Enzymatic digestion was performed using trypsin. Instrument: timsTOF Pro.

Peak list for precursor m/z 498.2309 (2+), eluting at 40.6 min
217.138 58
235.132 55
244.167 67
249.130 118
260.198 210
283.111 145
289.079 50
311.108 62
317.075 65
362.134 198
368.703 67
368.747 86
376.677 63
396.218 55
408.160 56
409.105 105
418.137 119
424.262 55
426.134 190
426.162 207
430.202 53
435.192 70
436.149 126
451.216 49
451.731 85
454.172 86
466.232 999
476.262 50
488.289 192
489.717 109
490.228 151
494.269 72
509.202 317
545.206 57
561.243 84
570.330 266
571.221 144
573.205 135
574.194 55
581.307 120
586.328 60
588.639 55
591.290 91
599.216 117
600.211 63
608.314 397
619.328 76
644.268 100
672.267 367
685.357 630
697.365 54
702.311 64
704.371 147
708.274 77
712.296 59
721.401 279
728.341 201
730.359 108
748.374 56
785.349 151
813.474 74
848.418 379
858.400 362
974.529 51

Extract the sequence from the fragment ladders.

Precursor: m/z 498.2309; charge: 2+; neutral mass: 994.447 Da.

In the y series, reading runs from the C-terminus and begins at water plus a proton (19.018):
y2 260.198: +241.180 = a gap, perhaps K + L/I
y4 570.330: +310.132 = a gap, perhaps F + Y
y5 685.357: +115.027 = D
y6 848.418: +163.061 = Y
Spacing between the final y ion and MH+: 147.04 = M(+15.99)

Stepping through the b ions from the N-terminus, beginning from a proton (1.007):
b2 311.108: +310.101 = a gap, perhaps M(+15.99) + Y
b3 426.134: +115.026 = D
b4 573.205: +147.071 = F
The whole peptide (MH+ - H2O) lies 404.24 above the last b ion, matching an open gap

Between the cleavages of b 573.205 and y 260.198, by the precursor mass: 163.06 = Y

Sequence with mass gaps: M(ox)YDFY<gap 241.180>.

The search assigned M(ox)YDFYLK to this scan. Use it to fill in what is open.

LK accounts for the 241.180 gap (calc. 241.179).
Total: 994.447 Da calculated, 994.447 Da from the precursor.

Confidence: 99%
Peak assignments:
y2 +LK	260.198
y4 +FY	570.330
y5 +D	685.357
y6 +Y	848.418
b2 +M(ox)Y	311.108
b3 +D	426.134
b4 +F	573.205
b3-CH4SO	362.134
b4-CH4SO	509.202
b5-CH4SO	672.267
b6-CH4SO	785.349
a2	283.111
a4	545.206
prec-CH4SO^2+	466.232
prec-NH3^2+	489.717